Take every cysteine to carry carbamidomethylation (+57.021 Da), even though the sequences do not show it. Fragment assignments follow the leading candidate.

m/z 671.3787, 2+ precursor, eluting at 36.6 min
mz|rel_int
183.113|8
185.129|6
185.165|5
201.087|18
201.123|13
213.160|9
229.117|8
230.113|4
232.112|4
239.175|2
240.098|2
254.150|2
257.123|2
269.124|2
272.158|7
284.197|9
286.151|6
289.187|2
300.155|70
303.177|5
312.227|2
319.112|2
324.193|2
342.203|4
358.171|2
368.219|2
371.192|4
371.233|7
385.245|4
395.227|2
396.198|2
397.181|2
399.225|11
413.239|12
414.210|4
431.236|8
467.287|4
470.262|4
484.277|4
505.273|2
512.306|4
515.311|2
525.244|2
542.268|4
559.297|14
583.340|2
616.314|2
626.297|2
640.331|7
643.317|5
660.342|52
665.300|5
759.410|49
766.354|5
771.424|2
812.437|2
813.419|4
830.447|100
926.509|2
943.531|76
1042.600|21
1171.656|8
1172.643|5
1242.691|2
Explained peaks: y2 (303.177), y3 (431.236), y4 (559.297), y5 (660.342), y6 (759.410), y7 (830.447), y8 (943.531), y9 (1042.600), b3 (300.155), b4 (399.225), b5 (512.306), b6 (583.340), y2-17 (286.151), y3-17 (414.210), y4-17 (542.268), y5-17 (643.317), y7-18 (812.437), y7-17 (813.419), y8-17 (926.509), a3 (272.158), internal-VT-18 (183.113), internal-LA (185.129), internal-VL-28 (185.165), internal-AE (201.087), internal-VT (201.123), internal-VL (213.160), internal-EV (229.117), internal-TQ (230.113), internal-QQ (257.123), internal-VLA (284.197), internal-EVL-18 (324.193), internal-EVL (342.203), internal-TQQ (358.171), internal-LAVT (385.245), internal-AEVL (413.239)
Best hit: VAEVLAVTQQQR
Est. probability: 99%
Modifications: none | Intensity explained: 85% | Bonds covered: 8 of 11 | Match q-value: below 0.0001 | From protein: Dynein regulatory complex protein 9 (LMXM_36_4150, E9ATJ9) | Protein's organism: Leishmania mexicana | Precursor neutral mass: 1340.743 Da

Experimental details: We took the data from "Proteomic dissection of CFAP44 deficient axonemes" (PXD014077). The specimen is from Leishmania mexicana MHOM/GT/2001/U1103. The sample: strain: MHOM/GT/2001/U1103 Cas9 T7; material: flagellar skeletons (axonemes) of promastigotes; genotype: parental (Cas9 T7); extract: detergent- and salt-insoluble flagellar skeleton fraction. Digestion was done with trypsin. Acquisition details: instrument Q Exactive, fragmentation HCD.